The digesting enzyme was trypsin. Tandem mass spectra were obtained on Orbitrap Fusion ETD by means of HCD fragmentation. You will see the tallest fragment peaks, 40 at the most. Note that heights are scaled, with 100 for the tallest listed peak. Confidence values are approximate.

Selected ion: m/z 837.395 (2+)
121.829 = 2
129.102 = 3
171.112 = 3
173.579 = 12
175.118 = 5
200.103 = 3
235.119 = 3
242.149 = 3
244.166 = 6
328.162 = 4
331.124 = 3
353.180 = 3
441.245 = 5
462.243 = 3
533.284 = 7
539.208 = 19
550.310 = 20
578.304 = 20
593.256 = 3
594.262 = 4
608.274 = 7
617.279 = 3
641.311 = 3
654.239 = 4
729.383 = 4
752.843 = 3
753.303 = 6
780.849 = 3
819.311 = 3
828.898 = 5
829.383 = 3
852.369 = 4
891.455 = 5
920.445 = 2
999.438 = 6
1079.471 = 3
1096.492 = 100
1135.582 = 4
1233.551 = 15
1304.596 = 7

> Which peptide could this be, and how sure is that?
LGAQAHPFVVDC[Methylthio]SQR
Confidence: 99%

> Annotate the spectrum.
175.12 [y1]; 539.21 [y4]; 654.24 [y5]; 753.30 [y6]; 852.37 [y7]; 999.44 [y8]; 1096.49 [y9]; 1233.55 [y10]; 617.28 [y10(2+)]; 1304.60 [y11]; 780.85 [y14(2+)]; 171.11 [b2]; 242.15 [b3]; 441.25 [b5]; 578.30 [b6]; 1135.58 [b11]; 1079.47 [y9-17]; 608.27 [y10-18(2+)]; 353.18 [b4-17]; 550.31 [a6]; 200.10 [int(AQ)]; 235.12 [int(HP)]; 328.16 [int(GAQA)]